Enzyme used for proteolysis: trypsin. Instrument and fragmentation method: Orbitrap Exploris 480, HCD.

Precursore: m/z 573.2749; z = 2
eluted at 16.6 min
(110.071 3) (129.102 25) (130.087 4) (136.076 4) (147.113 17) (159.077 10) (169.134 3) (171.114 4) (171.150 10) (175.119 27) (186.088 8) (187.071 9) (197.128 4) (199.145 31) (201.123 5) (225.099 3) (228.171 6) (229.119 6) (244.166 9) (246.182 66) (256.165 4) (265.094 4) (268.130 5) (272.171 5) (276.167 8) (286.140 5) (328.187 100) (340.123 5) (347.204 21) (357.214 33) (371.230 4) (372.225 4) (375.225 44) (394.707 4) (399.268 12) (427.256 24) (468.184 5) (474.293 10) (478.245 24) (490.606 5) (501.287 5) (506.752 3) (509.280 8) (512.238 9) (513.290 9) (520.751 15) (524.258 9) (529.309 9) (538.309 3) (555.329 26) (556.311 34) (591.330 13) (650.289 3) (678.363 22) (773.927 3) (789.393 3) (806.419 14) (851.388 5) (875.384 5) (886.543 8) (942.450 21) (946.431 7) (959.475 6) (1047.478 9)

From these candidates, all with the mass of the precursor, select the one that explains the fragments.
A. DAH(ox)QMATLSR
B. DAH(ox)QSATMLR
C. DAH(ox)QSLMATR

The answer is C. Matched fragment ions of the b and y series: 7 for A, 8 for B and 11 for C.

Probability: 90%
Labelled peaks: 110.071 immonium H, 159.077 a(2), 175.119 y(1), 187.071 b(2), 276.167 y(2), 340.123 b(3), 347.204 y(3), 394.707 y(7)-H2O++, 468.184 b(4), 478.245 y(4), 506.752 y(9)-H2O++, 591.330 y(5), 650.289 b(6)-H2O, 678.363 y(6), 789.393 y(7)-NH3, 806.419 y(7), 942.450 y(8)-NH3, 959.475 y(8)